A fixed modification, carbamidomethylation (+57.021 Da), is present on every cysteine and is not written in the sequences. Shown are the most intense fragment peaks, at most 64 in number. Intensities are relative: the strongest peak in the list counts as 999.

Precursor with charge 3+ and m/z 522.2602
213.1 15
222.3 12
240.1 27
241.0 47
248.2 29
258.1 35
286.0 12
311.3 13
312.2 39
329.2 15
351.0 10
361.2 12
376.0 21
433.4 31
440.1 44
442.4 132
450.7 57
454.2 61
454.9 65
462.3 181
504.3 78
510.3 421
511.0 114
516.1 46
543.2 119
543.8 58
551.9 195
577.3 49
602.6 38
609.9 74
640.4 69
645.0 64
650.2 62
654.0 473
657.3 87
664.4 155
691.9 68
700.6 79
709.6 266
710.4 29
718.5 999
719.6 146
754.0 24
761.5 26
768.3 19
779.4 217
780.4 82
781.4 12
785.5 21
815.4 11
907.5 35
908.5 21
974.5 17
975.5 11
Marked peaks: 248.2 = y2 +TK, 462.3 = y4 +TL, 577.3 = y5 +D, 664.4 = y6 +S, 779.4 = y7 +D, 907.5 = y8 +K, 454.2 = y8^2+, 654.0 = y12^2+, 718.5 = y13^2+ +E, 258.1 = b2 +KE, 329.2 = b3 +A, 657.3 = b6 +QAE, 785.5 = b7 +K, 450.7 = b8^2+ +D, 551.9 = b10^2+ +SD, 602.6 = b11^2+ +T, 240.1 = b2-18, 312.2 = b3-17, 640.4 = b6-17, 543.2 = b10-18^2+ or b10-17^2+, 709.6 = b13^2+ or y13-18^2+, 516.1 = precursor-18^3+, 780.4 = y7 M+1, 908.5 = y8 M+1
Top hit: KEAQAEKDSDTLTK via the M+1 peak 80%; else KEAQ[Deamidated]AEKDSDTLTK 5%
Either deamidation, or the instrument picked a heavier isotope.
Observed mass: 1563.759 Da (M+1 peak)

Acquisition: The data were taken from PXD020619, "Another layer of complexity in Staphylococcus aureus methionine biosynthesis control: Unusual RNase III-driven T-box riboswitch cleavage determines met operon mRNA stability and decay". Taxon: Staphylococcus aureus subsp. aureus str. Newman. Experimental condition: strain: Newman; material: cells; medium: chemically defined medium without methionine; treatment: methionine addition after methionine deprivation; dose: 10 mM methionine. The enzyme used for digestion was trypsin. The fragment scans are low resolution (about ±0.5 m/z).